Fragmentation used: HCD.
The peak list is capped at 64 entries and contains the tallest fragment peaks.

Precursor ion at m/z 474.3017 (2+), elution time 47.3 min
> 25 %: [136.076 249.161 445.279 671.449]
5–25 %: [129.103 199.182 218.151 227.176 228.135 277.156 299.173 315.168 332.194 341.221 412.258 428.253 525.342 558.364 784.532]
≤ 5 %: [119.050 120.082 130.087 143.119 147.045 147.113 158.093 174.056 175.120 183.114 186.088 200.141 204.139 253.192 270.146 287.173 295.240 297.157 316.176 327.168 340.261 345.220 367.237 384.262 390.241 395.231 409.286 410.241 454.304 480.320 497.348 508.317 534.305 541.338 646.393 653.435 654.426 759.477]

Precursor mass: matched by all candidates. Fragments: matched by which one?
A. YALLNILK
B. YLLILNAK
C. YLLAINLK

It is B, YLLILNAK.

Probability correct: 0.99
Peak annotations: y1-H2O (129.10) | y1-NH3 (130.09) | immonium Y (136.08) | y1 (147.11) | int. NA-CO (158.09) | int. NA (186.09) | int. LL-CO (199.18) | y2-H2O (200.14) | y2 (218.15) | int. LL (227.18) | int. LN (228.14) | a2 (249.16) | b2 (277.16) | int. LNA (299.17) | y3-NH3 (315.17) | y3 (332.19) | int. LLI (340.26) | int. ILN (341.22) | b3 (390.24) | int. ILNA (412.26) | y4-NH3 (428.25) | y4 (445.28) | int. LILN (454.30) | y5-NH3 (541.34) | y5 (558.36) | y6-NH3 (654.43) | y6 (671.45) | y7 (784.53)